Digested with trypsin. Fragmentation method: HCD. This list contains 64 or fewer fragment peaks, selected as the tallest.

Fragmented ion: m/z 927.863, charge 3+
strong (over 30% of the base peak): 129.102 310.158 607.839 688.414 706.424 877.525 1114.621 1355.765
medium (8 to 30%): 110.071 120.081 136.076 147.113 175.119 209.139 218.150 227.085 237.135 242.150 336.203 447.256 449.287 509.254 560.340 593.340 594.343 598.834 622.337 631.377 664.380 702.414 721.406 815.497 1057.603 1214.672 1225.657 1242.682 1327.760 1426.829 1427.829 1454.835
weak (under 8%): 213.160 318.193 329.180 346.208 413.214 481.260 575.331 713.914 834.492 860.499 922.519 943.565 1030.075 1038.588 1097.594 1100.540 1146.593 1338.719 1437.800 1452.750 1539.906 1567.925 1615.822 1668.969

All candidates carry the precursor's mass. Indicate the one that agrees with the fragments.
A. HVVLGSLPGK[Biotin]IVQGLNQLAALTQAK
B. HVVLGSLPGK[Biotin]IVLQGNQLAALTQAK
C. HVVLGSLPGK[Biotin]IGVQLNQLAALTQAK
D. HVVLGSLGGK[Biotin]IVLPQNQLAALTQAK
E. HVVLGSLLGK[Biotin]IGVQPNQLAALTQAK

Best fit: B

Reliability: very likely, 90%
Identified fragments:
110.071,imm(H)
129.102,y1-H2O
147.113,y1
209.139,a2
213.160,internal VL
218.150,y2
237.135,b2
242.150,internal LQ
318.193,b3-H2O
329.180,y3-NH3
336.203,b3
346.208,y3
413.214,internal LQGN
447.256,y4
449.287,b4
509.254,internal PGK[Biotin]
560.340,y5
575.331,b6-H2O
593.340,b6
598.834,b10-H2O(2+)
607.839,b10(2+)
622.337,internal LPGK[Biotin]
631.377,y6
664.380,b11(2+)
688.414,b7-H2O
702.414,y7
706.424,b7
713.914,b12(2+)
721.406,internal PGK[Biotin]IV
815.497,y8
834.492,b14(2+)
860.499,b9
943.565,y9
1030.075,y18-NH3(2+)
1038.588,y18(2+)
1057.603,y10
1097.594,y11-NH3
1114.621,y11
1214.672,b10
1225.657,y12-NH3
1242.682,y12
1327.760,b11
1355.765,y13
1426.829,b12
1427.829,b12 M+1
1437.800,y14-NH3
1454.835,y14
1539.906,b13
1567.925,y15